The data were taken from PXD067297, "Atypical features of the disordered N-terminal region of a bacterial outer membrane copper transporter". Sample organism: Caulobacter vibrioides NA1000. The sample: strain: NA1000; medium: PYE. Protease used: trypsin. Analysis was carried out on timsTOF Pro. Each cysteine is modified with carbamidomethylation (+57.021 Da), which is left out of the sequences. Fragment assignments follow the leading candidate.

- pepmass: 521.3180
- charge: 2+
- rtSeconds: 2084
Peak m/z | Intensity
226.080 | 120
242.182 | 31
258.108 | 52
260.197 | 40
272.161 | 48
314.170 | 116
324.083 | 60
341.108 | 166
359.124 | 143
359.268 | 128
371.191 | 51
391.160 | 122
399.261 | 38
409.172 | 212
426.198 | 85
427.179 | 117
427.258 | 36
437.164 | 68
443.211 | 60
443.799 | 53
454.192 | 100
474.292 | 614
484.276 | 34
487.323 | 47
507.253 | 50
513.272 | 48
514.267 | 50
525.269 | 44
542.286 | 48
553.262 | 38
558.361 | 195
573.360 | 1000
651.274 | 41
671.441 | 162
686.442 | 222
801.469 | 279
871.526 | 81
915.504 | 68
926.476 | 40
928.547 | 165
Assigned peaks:
  487.323 y5
  558.361 y6
  671.441 y7
  871.526 y9
  928.547 y10
  371.191 b4
  484.276 b5
  427.258 y9-H2O++
  272.161 a3
Peptide matches:
1) IGEALAGIVAK	leaning
2) IGEALAAVVAK	doubtful
Measured neutral mass: 1040.621 Da